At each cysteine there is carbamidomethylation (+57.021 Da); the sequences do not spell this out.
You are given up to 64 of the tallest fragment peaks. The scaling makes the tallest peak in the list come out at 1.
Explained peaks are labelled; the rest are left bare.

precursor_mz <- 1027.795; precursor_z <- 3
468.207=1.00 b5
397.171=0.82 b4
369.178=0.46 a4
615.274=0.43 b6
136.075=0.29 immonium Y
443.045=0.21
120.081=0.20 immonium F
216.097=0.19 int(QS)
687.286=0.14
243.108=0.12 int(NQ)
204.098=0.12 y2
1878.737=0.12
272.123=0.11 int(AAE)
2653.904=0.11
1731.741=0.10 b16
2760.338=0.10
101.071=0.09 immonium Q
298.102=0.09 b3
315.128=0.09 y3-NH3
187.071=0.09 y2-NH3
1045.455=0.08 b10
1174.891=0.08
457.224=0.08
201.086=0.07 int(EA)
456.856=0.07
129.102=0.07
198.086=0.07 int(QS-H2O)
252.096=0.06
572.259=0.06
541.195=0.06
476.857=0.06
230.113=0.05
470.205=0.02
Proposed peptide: (pyro)-QDAVAFMEAVKEDAQDIAAEAAYNQSQNA
Probability: 90%
Lower-ranked matches: none found
Mods: cyclisation to pyroglutamate on the N-terminus
Theoretical neutral mass: 3080.3669 Da
Intensity explained: 78%
Bonds covered: 7 of 28
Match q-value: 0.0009
From protein: YtxH domain-containing protein (HMPREF9195_00296, A0AA87NT15)
Location: 44-72
Measured neutral mass: 3080.363 Da
Order not shown by the fragments: Q1-A3, M7-V10, K11-D16, I17-Q27, N28-A29

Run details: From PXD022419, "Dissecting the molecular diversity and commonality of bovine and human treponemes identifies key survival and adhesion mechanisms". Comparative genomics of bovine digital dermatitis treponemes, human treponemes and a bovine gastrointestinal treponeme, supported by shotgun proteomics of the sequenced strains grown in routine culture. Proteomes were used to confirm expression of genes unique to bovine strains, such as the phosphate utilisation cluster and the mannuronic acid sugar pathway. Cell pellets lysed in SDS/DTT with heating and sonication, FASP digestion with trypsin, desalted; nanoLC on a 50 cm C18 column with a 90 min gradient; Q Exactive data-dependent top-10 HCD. The sample: material: cell pellet. Peptides were produced with trypsin as the protease. Instrument of acquisition: Q Exactive.